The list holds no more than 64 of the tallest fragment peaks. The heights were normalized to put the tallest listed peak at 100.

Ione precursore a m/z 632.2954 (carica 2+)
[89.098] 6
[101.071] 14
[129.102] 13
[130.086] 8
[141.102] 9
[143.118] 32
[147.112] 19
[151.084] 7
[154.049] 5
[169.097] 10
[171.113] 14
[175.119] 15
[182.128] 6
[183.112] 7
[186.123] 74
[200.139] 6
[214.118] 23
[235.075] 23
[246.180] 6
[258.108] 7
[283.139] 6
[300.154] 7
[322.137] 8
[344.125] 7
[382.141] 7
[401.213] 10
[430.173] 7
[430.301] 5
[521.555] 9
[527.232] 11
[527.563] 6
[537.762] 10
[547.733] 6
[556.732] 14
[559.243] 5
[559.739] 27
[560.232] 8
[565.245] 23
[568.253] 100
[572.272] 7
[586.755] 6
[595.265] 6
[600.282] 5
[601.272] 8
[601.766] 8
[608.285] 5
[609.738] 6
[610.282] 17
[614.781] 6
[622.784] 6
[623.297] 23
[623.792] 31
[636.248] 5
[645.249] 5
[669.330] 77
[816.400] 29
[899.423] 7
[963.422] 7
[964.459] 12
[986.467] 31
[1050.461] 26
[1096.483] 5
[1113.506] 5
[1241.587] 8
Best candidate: NVSM(+15.99)FPGNPER
Estimated confidence: 99%
Elemental formula: C53H82N16O18S; Calculated monoisotopic mass: 1262.5714 Da; Bonds covered: 6 of 10; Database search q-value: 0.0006; Protein match: Solute carrier family 12 member 5 (Slc12a5, Q91V14); Organism: Mus musculus; Residues whose order the peaks leave open: N1-V2, S3-M4, G7-N8, P9-E10
Marked peaks: 175.119 is y1; 186.123 is a2; 214.118 is b2; 283.139 is b3-H2O; 382.141 is int SM(+15.99)F; 401.213 is y3; 430.173 is b4-H2O; 572.272 is y5; 669.330 is y6; 816.400 is y7; 986.467 is y9-CH4SO; 1050.461 is y9

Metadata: Origin (species): Mus musculus. The sample: medium: heavy lysine (13C6-lysine) diet. Peptides were produced with trypsin as the protease. The instrument in this experiment was Q Exactive; ions were fragmented by HCD.